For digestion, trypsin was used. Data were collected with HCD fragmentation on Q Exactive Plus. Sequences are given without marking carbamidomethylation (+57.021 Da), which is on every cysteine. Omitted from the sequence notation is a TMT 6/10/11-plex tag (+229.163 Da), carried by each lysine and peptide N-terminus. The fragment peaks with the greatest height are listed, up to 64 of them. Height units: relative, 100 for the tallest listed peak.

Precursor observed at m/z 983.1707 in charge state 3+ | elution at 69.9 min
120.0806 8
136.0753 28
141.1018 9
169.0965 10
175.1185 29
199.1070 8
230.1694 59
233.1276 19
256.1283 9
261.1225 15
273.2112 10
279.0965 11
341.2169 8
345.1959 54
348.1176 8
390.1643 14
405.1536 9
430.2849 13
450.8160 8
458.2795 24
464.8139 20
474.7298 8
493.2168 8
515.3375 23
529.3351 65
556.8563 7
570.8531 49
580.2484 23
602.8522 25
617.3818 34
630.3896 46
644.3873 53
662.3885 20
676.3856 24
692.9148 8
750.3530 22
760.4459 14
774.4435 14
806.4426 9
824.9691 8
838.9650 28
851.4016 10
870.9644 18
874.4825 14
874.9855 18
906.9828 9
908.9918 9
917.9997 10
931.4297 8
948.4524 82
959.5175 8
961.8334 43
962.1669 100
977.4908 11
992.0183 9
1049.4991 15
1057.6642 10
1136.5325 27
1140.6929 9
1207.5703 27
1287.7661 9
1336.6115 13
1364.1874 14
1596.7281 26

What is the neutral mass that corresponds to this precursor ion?
The calculation (m/z − 1.00728) × 3 returns 2946.490 Da.

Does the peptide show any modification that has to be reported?
Yes. Modification(s): oxidation on M6.

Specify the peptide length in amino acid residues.
Residue count: 22.

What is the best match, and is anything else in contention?
1) DILKEM(ox)FPYEASTPTGISASCR, 99%

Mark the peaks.
120.0806 imm(F), 136.0753 imm(Y), 175.1185 y1, 199.1070 internal TP, 230.1694 tag ion, 233.1276 internal PY-28, 256.1283 internal PTG, 261.1225 internal PY, 345.1959 b1, 390.1643 internal PYE, 405.1536 y3-17, 430.2849 a2, 458.2795 b2, 464.8139 b4(2+), 474.7298 y9(2+), 493.2168 y4, 529.3351 b5(2+), 580.2484 y5, 602.8522 b6(2+), 676.3856 b7(2+), 750.3530 y7, 806.4426 b9(2+), 851.4016 y8, 870.9644 b10(2+), 931.4297 y9-17, 948.4524 y9, 961.8334 p-64(3+), 962.1669 p-64(3+) iso1, 977.4908 p-17(3+), 992.0183 b13-17(2+), 1049.4991 y10, 1057.6642 b5, 1136.5325 y11, 1140.6929 b6-64, 1207.5703 y12, 1287.7661 b7-64, 1336.6115 y13, 1596.7281 y15

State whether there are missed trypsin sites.
1 in total, after K4.

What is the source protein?
Lamina-associated polypeptide 2, isoforms beta/delta/epsilon/gamma (Tmpo, Q61029), residues 342 to 363.